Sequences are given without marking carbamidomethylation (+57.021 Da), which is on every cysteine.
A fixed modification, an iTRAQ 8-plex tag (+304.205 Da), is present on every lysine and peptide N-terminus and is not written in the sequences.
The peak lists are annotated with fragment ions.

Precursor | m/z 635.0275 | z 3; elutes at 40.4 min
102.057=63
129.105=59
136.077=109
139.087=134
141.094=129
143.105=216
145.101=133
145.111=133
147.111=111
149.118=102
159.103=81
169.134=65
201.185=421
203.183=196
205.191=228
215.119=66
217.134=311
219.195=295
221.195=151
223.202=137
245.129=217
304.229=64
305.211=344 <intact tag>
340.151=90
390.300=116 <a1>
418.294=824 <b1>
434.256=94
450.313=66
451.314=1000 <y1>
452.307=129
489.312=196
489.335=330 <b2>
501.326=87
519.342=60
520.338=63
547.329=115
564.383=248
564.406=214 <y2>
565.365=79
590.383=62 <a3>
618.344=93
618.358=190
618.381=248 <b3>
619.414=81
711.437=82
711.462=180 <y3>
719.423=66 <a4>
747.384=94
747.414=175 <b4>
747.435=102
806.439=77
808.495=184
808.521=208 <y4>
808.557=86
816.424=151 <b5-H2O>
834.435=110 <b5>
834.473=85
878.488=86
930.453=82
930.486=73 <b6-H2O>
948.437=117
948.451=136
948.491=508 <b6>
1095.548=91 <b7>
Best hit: IAEESNFPFIK (confident)
Calculated monoisotopic mass: 1902.0712 Da; Precursor mass error: -5.5 ppm; Share of listed intensity explained: 43%; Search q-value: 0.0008; Protein match: Vesicle-fusing ATPase (NSF, A0ABI7Y1H0); Taxon: Felis catus; Order not fixed by the main ion series: none

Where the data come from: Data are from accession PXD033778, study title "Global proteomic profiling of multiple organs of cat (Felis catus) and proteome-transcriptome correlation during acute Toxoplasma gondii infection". Sample source (organism): Felis catus. Sample details: time: 7 days post-infection. The protease used was trypsin. Run on TripleTOF 5600.